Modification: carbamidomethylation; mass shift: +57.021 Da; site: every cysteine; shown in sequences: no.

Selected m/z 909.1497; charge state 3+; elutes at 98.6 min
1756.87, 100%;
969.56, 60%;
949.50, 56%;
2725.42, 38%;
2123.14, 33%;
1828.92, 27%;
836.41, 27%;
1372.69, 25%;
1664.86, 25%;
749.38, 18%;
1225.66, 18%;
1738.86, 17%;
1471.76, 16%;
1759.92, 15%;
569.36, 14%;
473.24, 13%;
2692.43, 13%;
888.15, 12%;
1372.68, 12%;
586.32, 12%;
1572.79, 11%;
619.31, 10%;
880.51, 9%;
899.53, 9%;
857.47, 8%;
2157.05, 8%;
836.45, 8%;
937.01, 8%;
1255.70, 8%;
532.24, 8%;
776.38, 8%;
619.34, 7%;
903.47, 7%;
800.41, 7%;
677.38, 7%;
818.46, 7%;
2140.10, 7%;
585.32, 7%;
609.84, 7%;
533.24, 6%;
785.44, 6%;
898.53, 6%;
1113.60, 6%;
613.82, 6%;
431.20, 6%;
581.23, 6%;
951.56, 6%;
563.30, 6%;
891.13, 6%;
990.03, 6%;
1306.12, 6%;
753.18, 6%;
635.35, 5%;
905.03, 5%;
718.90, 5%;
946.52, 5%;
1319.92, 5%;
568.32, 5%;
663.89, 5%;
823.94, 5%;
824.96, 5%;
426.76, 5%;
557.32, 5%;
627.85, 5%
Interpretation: IDKLVESLAPSTVM(ox)YLLSYIYYK
Match probability: 99%
Modifications: oxidation on M14 | Calculated monoisotopic mass: 2724.4336 Da | Precursor error: -2.3 ppm | Share of listed intensity explained: 63% | Cleavages seen: 13 of 22 | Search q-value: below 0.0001 | From protein: Thyroxine-binding globulin (LOC116065880, A0A8C9YIC8) | Location: 195-217
Peak assignments:
- y3, 473.24
- internal PSTVM(ox), 532.24
- b11-H2O^2, 568.32
- b5, 569.36
- y4, 586.32
- b12-NH3^2, 619.34
- b12^2, 627.85
- b13^2, 677.38
- y5, 749.38
- b7, 785.44
- b15-NH3^2, 823.94
- y6, 836.41
- b8-H2O, 880.51
- b8, 898.53
- p-NH3^3, 903.47
- b17-NH3^2, 937.01
- y7, 949.50
- b9-H2O, 951.56
- b9, 969.56
- y9, 1225.66
- y10, 1372.69
- y11, 1471.76
- y12, 1572.79
- y14-H2O, 1738.86
- y14, 1756.87
- b16-NH3, 1759.92
- b19, 2140.10
- y18, 2157.05
- p, 2725.42

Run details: Digestion of the proteins employed trypsin. Note that the instrument was timsTOF Pro.